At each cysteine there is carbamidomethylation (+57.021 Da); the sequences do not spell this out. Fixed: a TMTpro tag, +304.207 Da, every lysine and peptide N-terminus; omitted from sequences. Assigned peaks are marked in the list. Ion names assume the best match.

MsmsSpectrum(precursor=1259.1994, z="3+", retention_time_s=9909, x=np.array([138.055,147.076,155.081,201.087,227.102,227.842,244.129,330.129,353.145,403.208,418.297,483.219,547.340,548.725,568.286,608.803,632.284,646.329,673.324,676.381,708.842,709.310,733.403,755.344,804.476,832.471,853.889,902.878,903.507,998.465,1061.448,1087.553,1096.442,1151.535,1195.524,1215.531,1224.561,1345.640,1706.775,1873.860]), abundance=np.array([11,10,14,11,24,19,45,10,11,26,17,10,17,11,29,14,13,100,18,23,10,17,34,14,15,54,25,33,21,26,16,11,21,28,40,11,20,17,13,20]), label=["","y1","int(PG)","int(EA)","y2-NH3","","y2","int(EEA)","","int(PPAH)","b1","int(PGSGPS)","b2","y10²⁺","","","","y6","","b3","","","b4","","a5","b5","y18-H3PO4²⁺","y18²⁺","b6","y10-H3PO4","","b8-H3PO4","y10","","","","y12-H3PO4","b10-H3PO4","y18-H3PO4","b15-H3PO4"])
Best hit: LEEGVAS[+79.9663]DEEAEEAQPGSGPSPEPEGS[+79.9663]PPAHPQ
Chance of being right: 0.90
PTMs: phosphorylation on S7 and phosphorylation on S27
Formula: C146[13C]7H234N38[15N]2O67P2
Bonds covered: 11 of 32
Organism: Homo sapiens
Order taken from the database: S7-Q15, P16-E23, P24-S27, P28-H31

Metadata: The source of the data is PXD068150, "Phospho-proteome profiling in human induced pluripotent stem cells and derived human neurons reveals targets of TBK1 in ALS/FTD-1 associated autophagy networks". Sample origin: Homo sapiens. The study identifies TBK1 phosphorylation targets linked to ALS/FTD by comparing isogenic induced pluripotent stem cell lines with different TBK1 genotypes, both as proliferating stem cells and as induced excitatory neurons. Samples were multiplexed with TMTpro 18-plex labels and analysed by phosphoproteomics normalised to protein abundance. Sample details: method: TMTpro 18-plex, Orbitrap HCD MS2. The peptides result from digestion with trypsin. Fragmentation = HCD.